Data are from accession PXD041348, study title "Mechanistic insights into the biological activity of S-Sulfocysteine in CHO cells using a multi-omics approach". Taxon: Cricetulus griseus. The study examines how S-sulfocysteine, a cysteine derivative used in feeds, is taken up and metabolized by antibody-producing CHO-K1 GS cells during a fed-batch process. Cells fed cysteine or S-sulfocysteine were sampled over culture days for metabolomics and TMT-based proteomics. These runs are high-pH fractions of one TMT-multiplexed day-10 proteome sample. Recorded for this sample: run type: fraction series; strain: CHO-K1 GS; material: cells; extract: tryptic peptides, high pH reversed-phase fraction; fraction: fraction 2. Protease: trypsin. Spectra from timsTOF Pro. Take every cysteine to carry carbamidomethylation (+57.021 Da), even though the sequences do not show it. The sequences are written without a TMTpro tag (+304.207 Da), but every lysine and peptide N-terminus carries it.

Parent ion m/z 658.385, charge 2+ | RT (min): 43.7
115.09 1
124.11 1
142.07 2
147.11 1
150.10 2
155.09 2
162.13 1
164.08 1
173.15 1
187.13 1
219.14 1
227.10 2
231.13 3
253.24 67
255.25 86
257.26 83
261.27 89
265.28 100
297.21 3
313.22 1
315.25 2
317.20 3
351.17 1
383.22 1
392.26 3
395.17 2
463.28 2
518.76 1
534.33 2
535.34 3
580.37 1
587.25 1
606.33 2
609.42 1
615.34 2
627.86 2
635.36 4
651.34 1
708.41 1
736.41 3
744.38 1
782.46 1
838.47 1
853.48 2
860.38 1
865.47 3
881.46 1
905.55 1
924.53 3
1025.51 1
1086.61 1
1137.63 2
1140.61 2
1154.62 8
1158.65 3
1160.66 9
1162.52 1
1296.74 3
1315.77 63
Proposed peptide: SAATTEK, fair, 80%
Fragment assignments: 580.37 [y2 +EK], 782.46 [y4 +TT], 924.53 [y6 +AA], 463.28 [b2 +SA], 635.36 [b4 +AT], 736.41 [b5 +T], 865.47 [b6 +E], 383.22 [y4-NH3²⁺], 1315.77 [parent]